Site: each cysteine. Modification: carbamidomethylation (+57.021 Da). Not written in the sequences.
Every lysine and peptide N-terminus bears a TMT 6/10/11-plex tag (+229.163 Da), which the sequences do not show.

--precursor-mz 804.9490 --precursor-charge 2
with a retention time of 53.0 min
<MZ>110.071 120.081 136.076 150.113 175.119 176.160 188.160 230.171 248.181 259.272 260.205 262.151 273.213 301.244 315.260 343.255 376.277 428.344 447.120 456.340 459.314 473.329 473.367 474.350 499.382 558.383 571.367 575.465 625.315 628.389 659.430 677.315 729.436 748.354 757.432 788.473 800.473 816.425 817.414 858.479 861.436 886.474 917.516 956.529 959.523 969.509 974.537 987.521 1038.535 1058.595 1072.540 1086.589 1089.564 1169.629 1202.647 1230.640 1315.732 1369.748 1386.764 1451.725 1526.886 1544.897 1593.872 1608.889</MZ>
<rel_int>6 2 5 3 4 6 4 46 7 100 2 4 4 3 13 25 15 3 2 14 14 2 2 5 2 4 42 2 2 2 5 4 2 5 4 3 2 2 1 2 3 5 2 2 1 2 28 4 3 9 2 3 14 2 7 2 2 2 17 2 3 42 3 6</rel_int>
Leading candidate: LLN(deam)GEETVM(ox)K
Posterior probability: 99%
PTMs: deamidation on N3 and oxidation on M9
Theoretical neutral mass: 1607.8846 Da
Error: -0.7 ppm
Matched intensity: 52%
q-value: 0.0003
Protein: Aconitate hydratase A (citB, P09339)
Ions assigned: 230.171 is tag ion | 315.260 is a(1) | 343.255 is b(1) | 376.277 is y(1) | 428.344 is a(2) | 456.340 is b(2) | 459.314 is y(2)-CH4SO | 558.383 is y(3)-CH4SO | 571.367 is b(3) | 625.315 is y(9)-NH3++ | 628.389 is b(4) | 659.430 is y(4)-CH4SO | 729.436 is a(5) | 757.432 is b(5) | 788.473 is y(5)-CH4SO | 858.479 is a(6) | 886.474 is b(6) | 917.516 is y(6)-CH4SO | 959.523 is a(7) | 969.509 is b(7)-H2O | 974.537 is y(7)-CH4SO | 987.521 is b(7) | 1038.535 is y(7) | 1058.595 is a(8) | 1086.589 is b(8) | 1089.564 is y(8)-CH4SO | 1169.629 is b(9)-CH4SO | 1202.647 is y(9)-CH4SO | 1608.889 is prec

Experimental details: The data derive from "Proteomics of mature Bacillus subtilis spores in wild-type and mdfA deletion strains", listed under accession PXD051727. The analysed material came from Bacillus subtilis PY79. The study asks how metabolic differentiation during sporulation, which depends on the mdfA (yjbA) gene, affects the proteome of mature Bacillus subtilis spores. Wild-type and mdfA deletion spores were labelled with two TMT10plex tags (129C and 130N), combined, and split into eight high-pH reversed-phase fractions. Recorded for this sample: strain: PY79; material: mature spores; extract: high pH reversed-phase peptide fraction; fraction: 2. Proteins were cut into peptides with trypsin. Data were collected on Orbitrap Fusion.